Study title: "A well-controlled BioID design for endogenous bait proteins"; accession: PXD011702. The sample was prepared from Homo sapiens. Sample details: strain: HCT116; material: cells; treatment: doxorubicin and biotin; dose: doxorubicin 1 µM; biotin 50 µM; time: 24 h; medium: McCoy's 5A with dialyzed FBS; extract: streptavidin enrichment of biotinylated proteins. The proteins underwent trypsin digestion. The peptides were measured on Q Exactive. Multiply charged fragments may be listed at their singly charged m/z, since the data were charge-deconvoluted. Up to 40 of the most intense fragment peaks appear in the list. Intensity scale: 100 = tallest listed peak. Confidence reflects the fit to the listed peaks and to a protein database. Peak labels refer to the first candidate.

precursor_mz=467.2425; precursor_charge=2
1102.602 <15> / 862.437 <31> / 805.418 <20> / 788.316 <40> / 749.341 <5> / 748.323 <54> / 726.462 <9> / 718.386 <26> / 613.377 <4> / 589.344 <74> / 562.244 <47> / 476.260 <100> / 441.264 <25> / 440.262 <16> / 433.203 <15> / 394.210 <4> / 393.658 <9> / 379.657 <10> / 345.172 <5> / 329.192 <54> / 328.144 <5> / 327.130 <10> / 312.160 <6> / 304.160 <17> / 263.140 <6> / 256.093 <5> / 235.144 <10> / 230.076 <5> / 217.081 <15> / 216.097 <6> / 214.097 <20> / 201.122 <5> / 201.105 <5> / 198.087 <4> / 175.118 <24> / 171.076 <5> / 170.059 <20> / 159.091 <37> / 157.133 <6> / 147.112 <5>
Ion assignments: y1 = 175.118; b3-H2O = 198.087; b3 = 216.097; int(SE) = 217.081; b4-H2O = 327.130; y3 = 329.192; y7-H2O(2+) = 394.210; y4 = 476.260; y5 = 589.344; y6 = 718.386; y7 = 805.418; y8 = 862.437
Candidates, best first:
1. AGSELFGPR [very high]
Calculated mass: 932.4716 Da | Precursor error: -1.2 ppm | Cleavages seen: 7 of 8 | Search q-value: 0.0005 | Source protein: Cullin-9 (CUL9, Q8IWT3) | Position in protein: 1511-1519 | Neutral mass: 932.470 Da | Residues whose order the peaks leave open: G7-P8